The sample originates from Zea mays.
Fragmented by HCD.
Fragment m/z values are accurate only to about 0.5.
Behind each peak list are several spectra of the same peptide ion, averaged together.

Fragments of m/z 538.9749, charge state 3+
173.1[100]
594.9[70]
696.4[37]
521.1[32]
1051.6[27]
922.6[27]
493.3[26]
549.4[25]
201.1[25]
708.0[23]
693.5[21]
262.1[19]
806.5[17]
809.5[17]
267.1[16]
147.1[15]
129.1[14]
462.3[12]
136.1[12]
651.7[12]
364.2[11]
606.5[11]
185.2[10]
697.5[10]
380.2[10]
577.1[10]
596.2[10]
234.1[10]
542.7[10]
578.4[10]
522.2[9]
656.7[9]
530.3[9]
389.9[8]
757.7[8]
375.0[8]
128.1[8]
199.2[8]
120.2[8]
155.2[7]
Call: TVLLHEIIFSSIDK (0.99)
Modified residues: none | Chemical formula: C75H123N17O22 | Matched intensity: 66% | Bonds covered: 12 of 13
Interpreted peaks:
173.1[100] a2
594.9[70] y10^2
696.4[37] y6
521.1[32] ?
1051.6[27] y9
922.6[27] y8
493.3[26] ?
549.4[25] y5
201.1[25] b2
708.0[23] y12^2
693.5[21] b6
262.1[19] y2
806.5[17] b7
809.5[17] y7
267.1[16] ?
147.1[15] y1
129.1[14] y1-H2O
462.3[12] y4
136.1[12] ?
651.7[12] y11^2
364.2[11] ?
606.5[11] ?
185.2[10] ?
697.5[10] y6 13C
380.2[10] ?
577.1[10] ?
596.2[10] ?
234.1[10] ?
542.7[10] ?
578.4[10] ?
522.2[9] ?
656.7[9] ?
530.3[9] ?
389.9[8] ?
757.7[8] y13^2
375.0[8] ?
128.1[8] ?
199.2[8] ?
120.2[8] F immonium
155.2[7] ?